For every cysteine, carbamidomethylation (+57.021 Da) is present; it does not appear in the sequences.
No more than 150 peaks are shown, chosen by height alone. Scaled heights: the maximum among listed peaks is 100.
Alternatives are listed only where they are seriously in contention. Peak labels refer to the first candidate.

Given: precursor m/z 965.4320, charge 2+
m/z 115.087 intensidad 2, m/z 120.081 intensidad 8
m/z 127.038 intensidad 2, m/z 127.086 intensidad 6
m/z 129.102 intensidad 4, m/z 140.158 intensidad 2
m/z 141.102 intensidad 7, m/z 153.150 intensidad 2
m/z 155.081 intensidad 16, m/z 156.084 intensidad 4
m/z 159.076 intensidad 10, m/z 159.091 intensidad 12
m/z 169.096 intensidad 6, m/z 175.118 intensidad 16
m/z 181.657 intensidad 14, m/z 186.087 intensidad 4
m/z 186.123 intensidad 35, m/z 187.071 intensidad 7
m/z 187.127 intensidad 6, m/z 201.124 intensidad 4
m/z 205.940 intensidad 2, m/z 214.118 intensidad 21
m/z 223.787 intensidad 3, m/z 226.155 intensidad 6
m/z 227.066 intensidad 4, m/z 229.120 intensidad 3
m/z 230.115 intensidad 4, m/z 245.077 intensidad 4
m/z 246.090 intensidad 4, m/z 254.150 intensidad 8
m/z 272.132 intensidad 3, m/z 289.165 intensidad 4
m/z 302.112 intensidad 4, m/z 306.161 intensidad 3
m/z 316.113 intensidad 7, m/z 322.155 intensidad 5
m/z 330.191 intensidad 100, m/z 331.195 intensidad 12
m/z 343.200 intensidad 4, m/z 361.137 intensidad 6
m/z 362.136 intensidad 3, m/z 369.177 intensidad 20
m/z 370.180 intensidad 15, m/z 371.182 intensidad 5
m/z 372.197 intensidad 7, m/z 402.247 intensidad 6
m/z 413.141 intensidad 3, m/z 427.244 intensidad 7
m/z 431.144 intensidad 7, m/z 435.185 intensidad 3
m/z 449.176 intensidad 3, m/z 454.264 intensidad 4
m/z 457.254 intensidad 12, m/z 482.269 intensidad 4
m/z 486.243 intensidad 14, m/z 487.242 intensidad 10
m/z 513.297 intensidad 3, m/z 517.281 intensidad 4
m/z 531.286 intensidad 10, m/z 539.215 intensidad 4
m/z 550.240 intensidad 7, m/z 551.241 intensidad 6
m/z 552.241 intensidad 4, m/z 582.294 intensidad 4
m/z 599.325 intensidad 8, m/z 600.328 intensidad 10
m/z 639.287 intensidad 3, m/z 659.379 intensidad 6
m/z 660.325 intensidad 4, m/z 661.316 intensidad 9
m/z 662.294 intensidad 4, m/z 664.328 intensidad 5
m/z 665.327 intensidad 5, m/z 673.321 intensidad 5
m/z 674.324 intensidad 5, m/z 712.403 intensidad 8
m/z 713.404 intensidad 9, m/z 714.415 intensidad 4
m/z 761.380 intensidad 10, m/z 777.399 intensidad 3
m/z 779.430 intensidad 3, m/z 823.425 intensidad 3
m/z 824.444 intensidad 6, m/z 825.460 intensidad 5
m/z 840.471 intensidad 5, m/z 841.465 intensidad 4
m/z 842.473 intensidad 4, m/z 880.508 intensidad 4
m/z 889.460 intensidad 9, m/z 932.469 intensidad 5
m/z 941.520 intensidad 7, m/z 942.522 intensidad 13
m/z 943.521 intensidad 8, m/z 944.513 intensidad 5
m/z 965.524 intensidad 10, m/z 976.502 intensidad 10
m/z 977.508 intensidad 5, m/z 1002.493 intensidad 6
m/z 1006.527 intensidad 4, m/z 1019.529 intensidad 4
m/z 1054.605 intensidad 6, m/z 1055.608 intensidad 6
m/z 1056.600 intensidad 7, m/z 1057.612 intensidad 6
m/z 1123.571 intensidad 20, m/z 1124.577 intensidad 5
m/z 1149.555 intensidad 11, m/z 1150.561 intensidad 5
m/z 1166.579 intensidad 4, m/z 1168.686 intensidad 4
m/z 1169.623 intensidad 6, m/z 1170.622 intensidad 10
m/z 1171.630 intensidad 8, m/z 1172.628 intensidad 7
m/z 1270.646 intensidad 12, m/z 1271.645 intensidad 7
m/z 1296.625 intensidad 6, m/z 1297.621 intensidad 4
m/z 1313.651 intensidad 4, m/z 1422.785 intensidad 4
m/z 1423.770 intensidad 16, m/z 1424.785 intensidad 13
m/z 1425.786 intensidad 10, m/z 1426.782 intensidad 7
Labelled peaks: 175.118 [y1+], 289.165 [y2+], 402.247 [y3+], 531.286 [y4+], 660.325 [y5+], 761.380 [y6+], 932.469 [y7+], 1019.529 [y8+], 1166.579 [y9+], 1313.651 [y10+], 187.071 [b2+], 316.113 [b3+], 431.144 [b4+], 272.132 [y2-NH3+], 1002.493 [y8-NH3+], 1149.555 [y9-NH3+], 1296.625 [y10-NH3+], 159.076 [a2+], 120.081 [Imm-F], 159.091 [Imm-W], 1150.561 [y9-NH3+ 13C], 1297.621 [y10-NH3+ 13C]
Best match: DAEDWFFSK[+43.0058]TEELNR (prob. 60%)
Observed mass: 1928.849 Da

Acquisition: Organism: Mycobacterium tuberculosis H37Rv. Proteolysis was carried out with trypsin. Run on Orbitrap Eclipse.